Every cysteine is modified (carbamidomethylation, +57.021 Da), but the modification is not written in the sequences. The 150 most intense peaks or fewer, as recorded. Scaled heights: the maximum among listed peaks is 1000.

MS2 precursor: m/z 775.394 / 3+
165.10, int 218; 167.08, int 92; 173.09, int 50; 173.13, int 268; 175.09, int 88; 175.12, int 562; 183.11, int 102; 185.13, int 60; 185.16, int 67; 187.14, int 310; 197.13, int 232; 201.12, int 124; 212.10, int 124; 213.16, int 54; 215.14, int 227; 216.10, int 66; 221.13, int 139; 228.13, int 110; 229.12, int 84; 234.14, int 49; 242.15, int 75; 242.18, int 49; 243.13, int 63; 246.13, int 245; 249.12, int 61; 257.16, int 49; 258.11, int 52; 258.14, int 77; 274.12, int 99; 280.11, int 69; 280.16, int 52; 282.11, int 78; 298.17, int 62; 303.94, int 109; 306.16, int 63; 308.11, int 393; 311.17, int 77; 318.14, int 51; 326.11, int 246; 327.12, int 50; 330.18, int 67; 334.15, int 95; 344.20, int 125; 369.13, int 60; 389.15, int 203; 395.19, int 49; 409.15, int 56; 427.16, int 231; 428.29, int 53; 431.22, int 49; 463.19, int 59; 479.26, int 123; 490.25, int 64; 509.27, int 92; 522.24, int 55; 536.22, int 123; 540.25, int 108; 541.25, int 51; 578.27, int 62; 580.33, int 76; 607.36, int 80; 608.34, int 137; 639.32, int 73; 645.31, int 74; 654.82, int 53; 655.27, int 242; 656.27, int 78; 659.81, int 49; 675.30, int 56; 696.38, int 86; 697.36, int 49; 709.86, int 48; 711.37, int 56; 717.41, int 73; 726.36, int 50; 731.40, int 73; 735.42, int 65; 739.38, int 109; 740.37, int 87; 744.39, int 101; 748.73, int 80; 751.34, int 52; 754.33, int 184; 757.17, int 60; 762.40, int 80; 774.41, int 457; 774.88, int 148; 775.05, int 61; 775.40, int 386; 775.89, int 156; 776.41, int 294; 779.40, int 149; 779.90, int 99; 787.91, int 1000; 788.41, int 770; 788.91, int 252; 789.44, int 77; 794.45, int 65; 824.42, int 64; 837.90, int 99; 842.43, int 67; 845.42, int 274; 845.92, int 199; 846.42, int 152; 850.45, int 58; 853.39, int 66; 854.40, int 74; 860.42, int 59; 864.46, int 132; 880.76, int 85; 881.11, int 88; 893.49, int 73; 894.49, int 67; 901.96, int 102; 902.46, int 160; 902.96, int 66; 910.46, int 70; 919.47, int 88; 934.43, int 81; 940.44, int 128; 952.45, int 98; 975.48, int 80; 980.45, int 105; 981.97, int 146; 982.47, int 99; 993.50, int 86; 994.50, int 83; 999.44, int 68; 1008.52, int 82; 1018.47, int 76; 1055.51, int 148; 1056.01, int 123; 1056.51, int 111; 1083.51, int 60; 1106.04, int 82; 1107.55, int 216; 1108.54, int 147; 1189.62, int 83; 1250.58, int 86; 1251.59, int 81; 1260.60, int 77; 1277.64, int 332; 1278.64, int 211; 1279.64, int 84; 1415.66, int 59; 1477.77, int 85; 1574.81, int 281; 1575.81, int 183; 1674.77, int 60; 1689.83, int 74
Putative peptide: ITFCIDPSLGLNEEQKGFQK [secure]
Mods: only the fixed ones
Calculated mass: 2323.1518 Da
Bonds covered: 15 of 19
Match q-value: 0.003
Protein's organism: Mus musculus
Precursor neutral mass: 2323.160 Da
Peptide ends: one end was not made by the enzyme
Order not fixed by the main ion series: G10-L11, G17-K20
Assigned peaks: y4 (479.26), y5 +K (607.36), y6 +Q (735.42), y7 +E (864.46), y8 +E (993.50), y9 +N (1107.55), y11 +GL (1277.64), y11(2+) (639.32), y13 +SL (1477.77), y13(2+) (739.38), y14 +P (1574.81), y14(2+) (787.91), y15 +D (1689.83), y15(2+) (845.42), y16(2+) +I (901.96), y17(2+) +C (981.97), y18(2+) +F (1055.51), y19(2+) +T (1106.04), b2 +IT (215.14), b4 +FC (522.24), b8 (934.43), y2-H2O (257.16), y2-NH3 (258.14), y8-H2O (975.48), y11-NH3 (1260.60), y14-NH3(2+) (779.40), b2-H2O (197.13), b3-H2O (344.20), a2 (187.14), PSL-H2O internal (280.16), PSL internal (298.17), CID internal (389.15), TFC internal (409.15), FCID internal (536.22), y14-NH3(2+) isotope (779.90), y14(2+) isotope (788.41), y14(2+) 2nd isotope (788.91), y15(2+) isotope (845.92), y15(2+) 2nd isotope (846.42), y16(2+) isotope (902.46), y16(2+) 2nd isotope (902.96), y17(2+) isotope (982.47), y8 isotope (994.50), y18(2+) isotope (1056.01), y18(2+) 2nd isotope (1056.51), y11 isotope (1278.64), y11 2nd isotope (1279.64), y14 isotope (1575.81)

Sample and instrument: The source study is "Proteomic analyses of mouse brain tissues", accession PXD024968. Species of origin: Mus musculus. The proteins were cleaved with trypsin. The instrument in this experiment was Q Exactive HF; ions were fragmented by HCD.